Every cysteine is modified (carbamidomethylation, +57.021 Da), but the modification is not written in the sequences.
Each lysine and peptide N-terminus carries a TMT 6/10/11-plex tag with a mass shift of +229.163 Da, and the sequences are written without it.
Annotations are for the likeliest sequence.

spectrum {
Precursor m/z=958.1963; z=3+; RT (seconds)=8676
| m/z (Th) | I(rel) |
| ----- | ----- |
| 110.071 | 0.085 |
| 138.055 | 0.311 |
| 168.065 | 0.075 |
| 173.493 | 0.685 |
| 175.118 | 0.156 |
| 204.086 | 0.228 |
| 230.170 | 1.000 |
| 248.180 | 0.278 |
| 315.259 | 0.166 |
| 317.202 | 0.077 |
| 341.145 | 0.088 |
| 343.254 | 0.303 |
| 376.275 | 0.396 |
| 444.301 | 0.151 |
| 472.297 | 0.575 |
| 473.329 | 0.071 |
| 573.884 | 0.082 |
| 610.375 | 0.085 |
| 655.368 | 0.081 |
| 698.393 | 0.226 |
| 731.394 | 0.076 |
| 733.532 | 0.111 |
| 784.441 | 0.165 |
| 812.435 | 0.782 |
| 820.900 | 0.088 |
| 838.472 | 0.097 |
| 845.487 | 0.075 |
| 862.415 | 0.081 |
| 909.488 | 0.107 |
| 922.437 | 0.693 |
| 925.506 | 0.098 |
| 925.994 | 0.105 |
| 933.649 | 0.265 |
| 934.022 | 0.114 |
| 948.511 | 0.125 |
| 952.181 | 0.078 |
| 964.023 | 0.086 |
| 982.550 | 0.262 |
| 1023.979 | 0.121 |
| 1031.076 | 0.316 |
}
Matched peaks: y(1) (376.275) | y(2) (733.532) | y(4) (933.649) | y(6)^2 (573.884) | y(12)^2 (934.022) | y(13)^2 (982.550) | y(14)^2 (1031.076) | b(1) (343.254) | b(2) (472.297) | b(4) (698.393) | b(5) (812.435) | b(6) (909.488) | y(12)-NH3^2 (925.506) | a(1) (315.259) | a(2) (444.301) | a(5) (784.441) | internal PEN (341.145) | whole tag (230.170)
Sequences that fit:
1) LEPENPPPYEEAMNVSLKK: confident
PTMs: only the fixed ones; Calculated monoisotopic mass: 2871.5661 Da; Error: +0.3 ppm; Intensity explained: 58%; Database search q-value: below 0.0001; Species: Sus scrofa; Neutral mass: 2871.567 Da

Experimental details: Sample origin: Sus scrofa domesticus. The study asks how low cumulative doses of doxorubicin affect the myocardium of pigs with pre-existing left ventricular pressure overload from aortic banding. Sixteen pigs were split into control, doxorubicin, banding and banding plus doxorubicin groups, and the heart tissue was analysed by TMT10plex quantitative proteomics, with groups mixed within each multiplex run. Digestion of the proteins employed trypsin. Note that the data were acquired on Orbitrap Fusion with HCD fragmentation.